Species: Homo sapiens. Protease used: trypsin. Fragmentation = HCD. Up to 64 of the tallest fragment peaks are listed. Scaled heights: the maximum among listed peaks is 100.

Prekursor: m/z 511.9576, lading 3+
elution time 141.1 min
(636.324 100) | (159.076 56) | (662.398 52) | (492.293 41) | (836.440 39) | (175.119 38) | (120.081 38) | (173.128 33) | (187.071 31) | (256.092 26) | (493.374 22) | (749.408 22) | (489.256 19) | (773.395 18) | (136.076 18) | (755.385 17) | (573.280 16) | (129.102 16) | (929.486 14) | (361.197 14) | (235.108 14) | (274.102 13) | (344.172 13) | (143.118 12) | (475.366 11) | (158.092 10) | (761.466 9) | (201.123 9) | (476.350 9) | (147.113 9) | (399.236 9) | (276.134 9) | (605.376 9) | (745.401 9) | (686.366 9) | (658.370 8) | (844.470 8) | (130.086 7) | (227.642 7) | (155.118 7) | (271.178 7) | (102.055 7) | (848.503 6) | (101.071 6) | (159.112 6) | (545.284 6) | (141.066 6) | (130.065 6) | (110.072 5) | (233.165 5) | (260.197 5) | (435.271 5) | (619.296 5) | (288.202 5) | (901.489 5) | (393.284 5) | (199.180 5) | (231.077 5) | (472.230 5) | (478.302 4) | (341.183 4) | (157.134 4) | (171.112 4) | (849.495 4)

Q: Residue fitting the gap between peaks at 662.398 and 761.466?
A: That is a gap of 99.068, so it matches valine (V) (residue mass 99.068).

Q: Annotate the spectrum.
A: y(6) 662.40, y(4) 492.29, y(1) 175.12, imm F 120.08, b(6) 773.40, b(6)-H2O 755.39, b(4) 573.28, a(1) 129.10, b(8) 929.49, y(1)-NH3 158.09, y(7) 761.47, y(5) 605.38, a(6) 745.40, b(5) 686.37, a(5) 658.37, y(2)-NH3 271.18, imm E 102.06, y(8) 848.50, a(4) 545.28, y(3) 435.27, y(2) 288.20, a(8) 901.49

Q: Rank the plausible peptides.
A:
1. [+43.0058]-LREMLSVGLGFLR - high, 99%